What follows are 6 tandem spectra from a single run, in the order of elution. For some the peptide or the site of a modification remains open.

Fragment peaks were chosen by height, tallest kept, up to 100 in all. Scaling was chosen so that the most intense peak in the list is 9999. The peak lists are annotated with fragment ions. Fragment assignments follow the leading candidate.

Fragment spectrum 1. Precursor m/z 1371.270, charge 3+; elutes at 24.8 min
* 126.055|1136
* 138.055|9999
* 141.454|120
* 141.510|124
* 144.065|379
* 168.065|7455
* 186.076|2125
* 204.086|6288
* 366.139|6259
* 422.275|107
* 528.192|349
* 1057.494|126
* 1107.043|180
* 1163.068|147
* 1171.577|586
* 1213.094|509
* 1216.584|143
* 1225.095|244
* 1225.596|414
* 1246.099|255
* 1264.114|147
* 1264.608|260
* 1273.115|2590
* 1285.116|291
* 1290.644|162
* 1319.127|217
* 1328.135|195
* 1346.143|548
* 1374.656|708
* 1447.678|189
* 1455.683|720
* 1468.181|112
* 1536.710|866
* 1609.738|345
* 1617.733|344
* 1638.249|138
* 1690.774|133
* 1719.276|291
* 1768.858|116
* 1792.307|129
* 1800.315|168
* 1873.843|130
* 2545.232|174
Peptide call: no reliable match

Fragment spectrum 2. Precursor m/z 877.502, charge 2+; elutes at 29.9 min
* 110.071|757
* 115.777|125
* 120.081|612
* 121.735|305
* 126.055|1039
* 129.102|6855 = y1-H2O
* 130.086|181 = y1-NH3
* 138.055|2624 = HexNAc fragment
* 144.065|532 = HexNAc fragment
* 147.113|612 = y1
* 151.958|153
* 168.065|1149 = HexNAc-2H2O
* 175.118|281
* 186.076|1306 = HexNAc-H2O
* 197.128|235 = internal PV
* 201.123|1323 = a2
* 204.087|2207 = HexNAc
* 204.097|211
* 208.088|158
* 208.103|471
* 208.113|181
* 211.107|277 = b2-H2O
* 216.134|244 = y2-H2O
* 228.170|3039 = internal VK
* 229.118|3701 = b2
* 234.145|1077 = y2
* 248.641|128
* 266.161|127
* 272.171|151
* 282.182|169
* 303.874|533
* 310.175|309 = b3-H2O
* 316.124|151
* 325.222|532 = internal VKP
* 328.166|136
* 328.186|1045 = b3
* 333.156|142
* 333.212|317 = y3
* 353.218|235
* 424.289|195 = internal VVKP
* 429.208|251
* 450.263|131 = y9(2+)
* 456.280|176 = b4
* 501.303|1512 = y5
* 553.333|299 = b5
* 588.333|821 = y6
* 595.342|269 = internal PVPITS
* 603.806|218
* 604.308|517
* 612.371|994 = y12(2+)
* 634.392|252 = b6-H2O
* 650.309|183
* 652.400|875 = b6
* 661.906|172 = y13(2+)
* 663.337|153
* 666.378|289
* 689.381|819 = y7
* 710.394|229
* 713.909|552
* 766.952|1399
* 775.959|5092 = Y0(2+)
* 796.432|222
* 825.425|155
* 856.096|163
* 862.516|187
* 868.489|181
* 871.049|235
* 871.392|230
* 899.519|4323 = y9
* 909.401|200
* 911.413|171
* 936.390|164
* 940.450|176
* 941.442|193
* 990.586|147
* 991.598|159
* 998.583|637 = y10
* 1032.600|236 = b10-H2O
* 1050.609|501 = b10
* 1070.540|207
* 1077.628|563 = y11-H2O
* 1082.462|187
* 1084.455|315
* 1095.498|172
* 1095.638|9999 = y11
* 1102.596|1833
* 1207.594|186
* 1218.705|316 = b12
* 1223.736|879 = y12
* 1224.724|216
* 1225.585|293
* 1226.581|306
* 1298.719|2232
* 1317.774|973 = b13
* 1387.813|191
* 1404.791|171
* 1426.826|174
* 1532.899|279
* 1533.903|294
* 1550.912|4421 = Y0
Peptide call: EVVKPVPITSPAVSK plus O-linked sugar of composition HexNAc1 (+203.079 Da), site not determined
Confidence in the match: probable, 90%

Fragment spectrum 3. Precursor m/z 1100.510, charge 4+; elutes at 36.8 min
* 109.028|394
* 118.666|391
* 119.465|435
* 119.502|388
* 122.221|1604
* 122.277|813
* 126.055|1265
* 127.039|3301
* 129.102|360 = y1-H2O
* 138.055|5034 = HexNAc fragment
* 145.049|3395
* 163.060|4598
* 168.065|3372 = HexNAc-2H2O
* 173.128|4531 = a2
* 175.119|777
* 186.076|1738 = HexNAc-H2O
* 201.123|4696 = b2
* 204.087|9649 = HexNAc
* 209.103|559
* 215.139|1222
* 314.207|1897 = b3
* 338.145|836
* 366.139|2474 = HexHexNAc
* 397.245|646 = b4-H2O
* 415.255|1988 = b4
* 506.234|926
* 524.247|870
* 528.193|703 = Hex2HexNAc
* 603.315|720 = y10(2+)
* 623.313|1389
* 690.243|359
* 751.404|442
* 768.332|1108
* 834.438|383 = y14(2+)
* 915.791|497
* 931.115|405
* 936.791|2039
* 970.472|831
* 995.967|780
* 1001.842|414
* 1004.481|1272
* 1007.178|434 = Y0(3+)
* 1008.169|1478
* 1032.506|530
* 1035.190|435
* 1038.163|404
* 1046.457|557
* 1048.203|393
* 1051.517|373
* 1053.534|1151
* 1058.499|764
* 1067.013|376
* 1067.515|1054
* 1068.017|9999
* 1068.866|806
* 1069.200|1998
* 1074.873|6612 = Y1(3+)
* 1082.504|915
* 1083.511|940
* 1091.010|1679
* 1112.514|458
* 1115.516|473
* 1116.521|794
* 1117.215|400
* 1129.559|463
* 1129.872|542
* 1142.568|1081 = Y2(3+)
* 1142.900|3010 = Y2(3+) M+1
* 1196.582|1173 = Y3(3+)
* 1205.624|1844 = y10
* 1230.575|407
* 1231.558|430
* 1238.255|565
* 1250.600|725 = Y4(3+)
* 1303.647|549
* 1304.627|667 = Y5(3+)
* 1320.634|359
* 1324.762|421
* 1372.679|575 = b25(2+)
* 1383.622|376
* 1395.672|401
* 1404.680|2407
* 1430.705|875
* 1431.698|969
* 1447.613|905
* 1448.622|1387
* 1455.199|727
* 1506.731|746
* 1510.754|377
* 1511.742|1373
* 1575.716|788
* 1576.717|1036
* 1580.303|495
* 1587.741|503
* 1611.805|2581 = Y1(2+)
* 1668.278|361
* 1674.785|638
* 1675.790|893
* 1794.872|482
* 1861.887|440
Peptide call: TVLTPATNHM[Oxidation]GN[Glycan:HexNAc2Hex6]VTFTIPANREFKSEK at M+1
Confidence in the match: probable, 90%
Protein match: Complement C3 (C3, P01024); Species: Homo sapiens; Residues whose order the peaks leave open: T1-V2, P5-V13, T14-I17, P18-S25, E26-K27

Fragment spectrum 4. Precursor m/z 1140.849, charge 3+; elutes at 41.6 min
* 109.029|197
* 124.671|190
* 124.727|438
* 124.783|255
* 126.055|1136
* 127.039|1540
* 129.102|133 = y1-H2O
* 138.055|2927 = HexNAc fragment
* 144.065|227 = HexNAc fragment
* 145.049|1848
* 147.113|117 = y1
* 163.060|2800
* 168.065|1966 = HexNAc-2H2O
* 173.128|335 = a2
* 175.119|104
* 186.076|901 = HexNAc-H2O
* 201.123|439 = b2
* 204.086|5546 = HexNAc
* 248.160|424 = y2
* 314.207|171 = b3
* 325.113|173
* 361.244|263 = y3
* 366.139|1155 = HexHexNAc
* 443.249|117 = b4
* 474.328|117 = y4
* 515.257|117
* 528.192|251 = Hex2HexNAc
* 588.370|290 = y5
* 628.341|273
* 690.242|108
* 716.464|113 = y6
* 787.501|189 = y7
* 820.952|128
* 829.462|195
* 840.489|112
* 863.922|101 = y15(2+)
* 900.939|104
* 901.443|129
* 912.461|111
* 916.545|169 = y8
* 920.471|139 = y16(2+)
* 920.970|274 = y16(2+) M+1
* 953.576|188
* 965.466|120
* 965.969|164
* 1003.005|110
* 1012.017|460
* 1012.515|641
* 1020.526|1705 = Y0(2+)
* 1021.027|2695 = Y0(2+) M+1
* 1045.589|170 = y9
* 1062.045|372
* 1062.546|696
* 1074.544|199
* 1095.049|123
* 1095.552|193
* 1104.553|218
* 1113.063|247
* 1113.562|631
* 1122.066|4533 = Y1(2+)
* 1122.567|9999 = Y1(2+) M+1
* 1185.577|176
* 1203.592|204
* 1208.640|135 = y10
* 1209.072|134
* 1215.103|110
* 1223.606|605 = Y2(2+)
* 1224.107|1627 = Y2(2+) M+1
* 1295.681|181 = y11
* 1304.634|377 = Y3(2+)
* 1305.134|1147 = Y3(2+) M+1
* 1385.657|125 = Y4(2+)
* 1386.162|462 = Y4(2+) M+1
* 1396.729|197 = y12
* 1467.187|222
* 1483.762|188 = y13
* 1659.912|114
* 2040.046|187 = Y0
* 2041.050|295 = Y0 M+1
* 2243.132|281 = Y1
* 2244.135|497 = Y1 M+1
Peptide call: TVLEN[Glycan:HexNAc2Hex6]STSYEEAKNLLTK at M+2
Confidence in the match: probable, 90%
Protein match: Acid ceramidase (ASAH1, Q13510); Species: Homo sapiens; Residues whose order the peaks leave open: T1-V2

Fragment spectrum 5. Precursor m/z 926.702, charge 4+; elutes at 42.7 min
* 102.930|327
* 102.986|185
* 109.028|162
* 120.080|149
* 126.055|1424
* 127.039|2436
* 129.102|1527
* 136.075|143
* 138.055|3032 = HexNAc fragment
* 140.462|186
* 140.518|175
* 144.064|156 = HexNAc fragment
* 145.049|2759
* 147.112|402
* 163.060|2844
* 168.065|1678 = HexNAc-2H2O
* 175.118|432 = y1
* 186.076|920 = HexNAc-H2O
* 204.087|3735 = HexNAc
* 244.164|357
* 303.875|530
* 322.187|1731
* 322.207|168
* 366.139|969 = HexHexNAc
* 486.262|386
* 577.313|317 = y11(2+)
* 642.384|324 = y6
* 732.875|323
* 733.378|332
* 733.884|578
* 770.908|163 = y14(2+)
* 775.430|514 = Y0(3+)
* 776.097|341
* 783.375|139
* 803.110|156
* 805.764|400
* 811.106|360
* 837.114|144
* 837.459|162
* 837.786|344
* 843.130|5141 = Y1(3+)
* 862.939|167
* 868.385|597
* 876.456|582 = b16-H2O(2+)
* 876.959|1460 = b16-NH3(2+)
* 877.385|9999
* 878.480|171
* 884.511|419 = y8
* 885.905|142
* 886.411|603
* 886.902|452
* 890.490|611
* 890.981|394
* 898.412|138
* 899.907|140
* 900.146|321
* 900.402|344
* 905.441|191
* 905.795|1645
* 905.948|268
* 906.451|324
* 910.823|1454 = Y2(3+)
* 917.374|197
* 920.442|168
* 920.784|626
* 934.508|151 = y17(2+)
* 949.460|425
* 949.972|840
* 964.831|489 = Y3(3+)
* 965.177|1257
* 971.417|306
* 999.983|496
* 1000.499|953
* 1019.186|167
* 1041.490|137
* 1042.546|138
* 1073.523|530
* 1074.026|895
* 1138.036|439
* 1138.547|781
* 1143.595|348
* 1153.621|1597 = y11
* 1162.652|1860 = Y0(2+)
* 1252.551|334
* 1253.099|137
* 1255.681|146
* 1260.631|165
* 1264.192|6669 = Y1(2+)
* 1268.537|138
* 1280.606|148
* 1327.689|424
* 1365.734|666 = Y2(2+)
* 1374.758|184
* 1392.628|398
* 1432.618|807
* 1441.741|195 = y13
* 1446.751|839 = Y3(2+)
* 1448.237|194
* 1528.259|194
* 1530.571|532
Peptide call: IKTN[Glycan:HexNAc2Hex6]ITLVC[Carbamidomethyl]KPGDLESAPVLR at M+1
Confidence in the match: probable, 90%
Protein match: Cation-independent mannose-6-phosphate receptor (IGF2R, P11717); Species: Homo sapiens; Residues whose order the peaks leave open: I1-N4, I5-L7, C9-K10, P11-D13, L14-E15, S16-L20

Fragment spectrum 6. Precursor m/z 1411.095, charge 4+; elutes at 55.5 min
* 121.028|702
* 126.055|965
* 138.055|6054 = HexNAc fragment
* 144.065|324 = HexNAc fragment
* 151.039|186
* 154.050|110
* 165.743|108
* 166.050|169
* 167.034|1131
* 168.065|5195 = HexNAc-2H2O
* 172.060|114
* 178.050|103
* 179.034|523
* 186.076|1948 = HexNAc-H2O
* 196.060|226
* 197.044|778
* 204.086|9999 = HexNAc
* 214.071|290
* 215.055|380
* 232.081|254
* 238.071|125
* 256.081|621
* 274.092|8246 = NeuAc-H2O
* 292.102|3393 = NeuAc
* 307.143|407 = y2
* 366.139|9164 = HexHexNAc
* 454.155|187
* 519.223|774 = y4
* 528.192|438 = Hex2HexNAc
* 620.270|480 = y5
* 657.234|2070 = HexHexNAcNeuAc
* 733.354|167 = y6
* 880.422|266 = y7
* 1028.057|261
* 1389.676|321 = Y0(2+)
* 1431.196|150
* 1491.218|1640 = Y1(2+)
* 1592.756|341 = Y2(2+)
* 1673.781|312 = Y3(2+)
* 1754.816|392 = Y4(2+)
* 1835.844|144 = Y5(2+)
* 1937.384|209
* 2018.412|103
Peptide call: ITYSIVQTN[Glycan:HexNAc5Hex6NeuAc3]C[Carbamidomethyl]SKENFLFLTPDC[Carbamidomethyl]K at M+2
Confidence in the match: probable, 90%
Protein match: Kininogen-1 (KNG1, P01042); Species: Homo sapiens; Residues whose order the peaks leave open: I1-L16, P20-D21, C22-K23

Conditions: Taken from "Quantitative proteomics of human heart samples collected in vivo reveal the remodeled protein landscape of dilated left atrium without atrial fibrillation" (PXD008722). Source species: Homo sapiens. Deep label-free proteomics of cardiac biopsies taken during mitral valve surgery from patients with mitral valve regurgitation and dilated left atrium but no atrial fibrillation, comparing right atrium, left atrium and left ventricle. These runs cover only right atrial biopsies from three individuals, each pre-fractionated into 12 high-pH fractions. Recorded for this sample: material: right atrium biopsy; clinical group: mitral valve regurgitation; fraction: 1. The digestion used trypsin. Acquisition: HCD on Q Exactive.